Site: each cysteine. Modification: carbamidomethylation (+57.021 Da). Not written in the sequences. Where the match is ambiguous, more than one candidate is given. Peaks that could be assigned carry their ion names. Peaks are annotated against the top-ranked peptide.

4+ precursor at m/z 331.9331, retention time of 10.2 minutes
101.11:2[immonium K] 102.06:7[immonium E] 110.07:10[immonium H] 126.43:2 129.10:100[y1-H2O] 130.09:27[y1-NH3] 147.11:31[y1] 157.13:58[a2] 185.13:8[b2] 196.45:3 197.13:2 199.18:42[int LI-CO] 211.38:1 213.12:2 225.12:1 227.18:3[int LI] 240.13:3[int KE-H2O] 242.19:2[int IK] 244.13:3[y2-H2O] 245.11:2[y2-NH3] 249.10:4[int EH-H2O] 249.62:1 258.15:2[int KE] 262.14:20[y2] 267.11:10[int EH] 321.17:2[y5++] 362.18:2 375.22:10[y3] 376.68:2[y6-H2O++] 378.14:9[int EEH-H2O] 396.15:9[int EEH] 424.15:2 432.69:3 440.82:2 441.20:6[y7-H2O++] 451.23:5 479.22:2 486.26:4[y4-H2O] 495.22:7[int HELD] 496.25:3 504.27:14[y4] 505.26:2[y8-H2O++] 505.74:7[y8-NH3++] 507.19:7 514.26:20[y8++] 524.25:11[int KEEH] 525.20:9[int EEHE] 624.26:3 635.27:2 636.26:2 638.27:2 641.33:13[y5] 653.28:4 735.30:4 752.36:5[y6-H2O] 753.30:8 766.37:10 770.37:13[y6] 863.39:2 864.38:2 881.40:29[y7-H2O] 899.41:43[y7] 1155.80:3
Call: ALIKEEHELDK (prob. 99%)
Formula: C58H97N15O20 | Calculated mass: 1323.7034 Da | Precursor mass error: -0.1 ppm | Share of listed intensity explained: 87% | Cleavages seen: 9 of 10 | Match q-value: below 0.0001 | Source protein: Uncharacterized protein (SMACR_00634, A0A8S8ZTG5) | Residues: 178-188 | Organism: Sordaria macrospora | Order not shown by the fragments: A1-L2

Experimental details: The sample was prepared from Sordaria macrospora. The sample: strain: R19027 (wild type); genotype: wild type; genome: PRJNA391581; material: mycelium; time: 7 days; medium: BMM liquid medium; method: trypsin digestion, pH 8. Protease used: trypsin.